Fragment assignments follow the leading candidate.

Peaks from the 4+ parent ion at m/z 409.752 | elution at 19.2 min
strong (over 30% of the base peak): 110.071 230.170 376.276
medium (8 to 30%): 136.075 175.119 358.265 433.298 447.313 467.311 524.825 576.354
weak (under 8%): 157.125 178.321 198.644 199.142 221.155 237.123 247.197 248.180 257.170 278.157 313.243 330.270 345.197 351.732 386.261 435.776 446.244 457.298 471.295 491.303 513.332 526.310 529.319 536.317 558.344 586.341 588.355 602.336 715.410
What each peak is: y(1) (376.276), y(2) (447.313), y(3) (576.354), y(4)²⁺ (467.311), y(5)²⁺ (524.825), b(1) (358.265), b(3) (588.355), y(3)-H2O (558.344), b(2)-H2O²⁺ (221.155), b(6)-H2O²⁺ (586.341), a(1) (330.270), int(EDK[+229.1629]) (602.336), whole tag (230.170)
Ranked matches: {"[+229.1629]-KTEDK[+229.1629]EAK[+229.1629]": "tentative, 50%", "K[+229.1629]TEDK[+229.1629]EAK[+229.1629]": "tentative, 45%"}
Positional isomers that this scan does not fully resolve.
From protein: Probable ATP-dependent RNA helicase DDX27 (DDX27, Q96GQ7)

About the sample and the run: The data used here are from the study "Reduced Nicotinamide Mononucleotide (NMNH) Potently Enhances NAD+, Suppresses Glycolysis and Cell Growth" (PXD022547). Sample: Homo sapiens. Sample conditions: material: cultured cells. Proteolysis was carried out with trypsin. Data were collected with HCD fragmentation on Orbitrap Fusion Lumos.